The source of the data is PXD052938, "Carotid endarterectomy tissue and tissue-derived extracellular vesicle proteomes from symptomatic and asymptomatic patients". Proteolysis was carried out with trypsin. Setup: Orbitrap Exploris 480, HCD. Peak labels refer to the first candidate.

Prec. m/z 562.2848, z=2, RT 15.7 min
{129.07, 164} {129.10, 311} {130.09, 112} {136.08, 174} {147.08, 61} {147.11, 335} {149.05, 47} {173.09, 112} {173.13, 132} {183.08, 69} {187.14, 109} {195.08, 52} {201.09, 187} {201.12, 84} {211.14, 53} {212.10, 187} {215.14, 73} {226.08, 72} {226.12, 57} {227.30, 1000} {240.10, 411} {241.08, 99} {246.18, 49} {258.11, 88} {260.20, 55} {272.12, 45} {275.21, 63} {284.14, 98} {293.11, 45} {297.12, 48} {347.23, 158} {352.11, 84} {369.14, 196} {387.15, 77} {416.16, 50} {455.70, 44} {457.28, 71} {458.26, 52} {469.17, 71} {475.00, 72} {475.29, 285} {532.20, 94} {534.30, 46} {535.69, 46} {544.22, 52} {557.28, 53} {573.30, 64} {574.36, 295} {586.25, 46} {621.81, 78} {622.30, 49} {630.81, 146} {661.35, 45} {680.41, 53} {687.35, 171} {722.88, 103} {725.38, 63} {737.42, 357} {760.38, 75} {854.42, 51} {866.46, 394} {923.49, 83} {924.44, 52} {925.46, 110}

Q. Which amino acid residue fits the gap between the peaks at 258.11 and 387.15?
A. The separation is 129.04, consistent with glutamate (E) at residue mass 129.04.

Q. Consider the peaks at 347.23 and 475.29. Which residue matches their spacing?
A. Measured gap 128.06 versus residue mass 128.06: a match to glutamine (Q).

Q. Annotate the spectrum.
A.
mz,ion
147.11,y_1
246.18,y_2
347.23,y_3
475.29,y_4
574.36,y_5
737.42,y_6
866.46,y_7
258.11,b_2
387.15,b_3
129.10,y_1-H2O
130.09,y_1-NH3
457.28,y_4-H2O
458.26,y_4-NH3
240.10,b_2-H2O
241.08,b_2-NH3
369.14,b_3-H2O
532.20,b_4-H2O
173.13,TV-CO internal
201.12,TV internal
293.11,EY internal
136.08,immonium Y

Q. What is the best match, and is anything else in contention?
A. EQEYVQTVK
Estimated confidence: very strong